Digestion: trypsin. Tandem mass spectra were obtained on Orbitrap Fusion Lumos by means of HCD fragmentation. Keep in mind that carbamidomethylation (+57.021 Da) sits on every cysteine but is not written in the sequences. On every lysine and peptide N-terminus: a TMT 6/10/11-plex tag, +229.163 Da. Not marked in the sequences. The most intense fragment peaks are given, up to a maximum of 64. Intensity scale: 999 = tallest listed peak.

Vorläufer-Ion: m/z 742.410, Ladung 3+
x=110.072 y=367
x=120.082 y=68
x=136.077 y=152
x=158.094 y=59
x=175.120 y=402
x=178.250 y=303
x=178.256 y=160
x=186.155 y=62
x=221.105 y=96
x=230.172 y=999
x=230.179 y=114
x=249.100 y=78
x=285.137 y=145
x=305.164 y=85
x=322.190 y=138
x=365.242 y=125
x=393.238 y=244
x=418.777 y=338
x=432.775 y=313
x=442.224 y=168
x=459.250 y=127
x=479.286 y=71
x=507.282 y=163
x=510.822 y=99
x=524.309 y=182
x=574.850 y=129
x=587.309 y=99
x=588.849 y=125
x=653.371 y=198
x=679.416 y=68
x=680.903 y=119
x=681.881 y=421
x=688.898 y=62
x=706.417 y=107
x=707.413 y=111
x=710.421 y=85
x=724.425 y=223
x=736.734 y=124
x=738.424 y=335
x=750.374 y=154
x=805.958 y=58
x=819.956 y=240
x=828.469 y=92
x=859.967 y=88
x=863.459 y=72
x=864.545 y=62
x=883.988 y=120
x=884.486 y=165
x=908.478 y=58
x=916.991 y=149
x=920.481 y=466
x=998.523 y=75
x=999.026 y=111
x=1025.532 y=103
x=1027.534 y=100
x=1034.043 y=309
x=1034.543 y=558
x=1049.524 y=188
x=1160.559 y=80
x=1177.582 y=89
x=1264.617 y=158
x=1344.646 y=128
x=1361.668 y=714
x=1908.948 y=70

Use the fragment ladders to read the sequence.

The precursor has m/z 742.410 and charge 3+, which gives a neutral mass of 2224.208 Da.

Starting from water plus a proton (19.018), the y series reads from the C-terminus:
y1 175.120: +156.102 = R
y2 322.190: +147.070 = F
y3 459.250: +137.060 = H
y4 587.309: +128.059 = Q
y5 750.374: +163.065 = Y
y6 863.459: +113.085 = L/I
y7 920.481: +57.022 = G
y8 1049.524: +129.043 = E
y9 1177.582: +128.058 = Q
y10 1264.617: +87.035 = S
y11 1361.668: +97.051 = P
What is left from the last y ion to MH+: 863.55 = a stretch of undetermined residues

The b ladder begins at 1.007 (a proton) and is read from the N-terminus:
b1 393.238: +392.231 = Y with the terminal +229.16
b2 507.282: +114.044 = N
b3 864.545: +357.263 = K(+229.16)

The matched sequence, YNKPSQEGLYQHFR, has a theoretical mass of 2224.179 Da. The steps do not tell L from I, so the letters chosen there are not shown by the ladders.

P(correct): 99%
What each peak is: 110.07 = imm. H | 120.08 = imm. F | 136.08 = imm. Y | 158.09 = y1-NH3 | 175.12 = y1 | 230.17 = whole tag | 285.14 = int HF | 305.16 = y2-NH3 | 322.19 = y2 | 365.24 = a1 | 393.24 = b1 | 432.78 = b3^2 | 442.22 = y3-NH3 | 459.25 = y3 | 479.29 = a2 | 507.28 = b2 | 587.31 = y4 | 588.85 = b6^2 | 653.37 = b7^2 | 681.88 = b8^2 | 736.73 = precursor-NH3^3 | 738.42 = b9^2 | 750.37 = y5 | 819.96 = b10^2 | 859.97 = y12^2 | 863.46 = y6 | 864.55 = b3 | 883.99 = b11^2 | 884.49 = b11^2+i | 908.48 = y13-NH3^2 | 916.99 = y13^2 | 920.48 = y7 | 1049.52 = y8 | 1160.56 = y9-NH3 | 1177.58 = y9 | 1264.62 = y10 | 1344.65 = y11-NH3 | 1361.67 = y11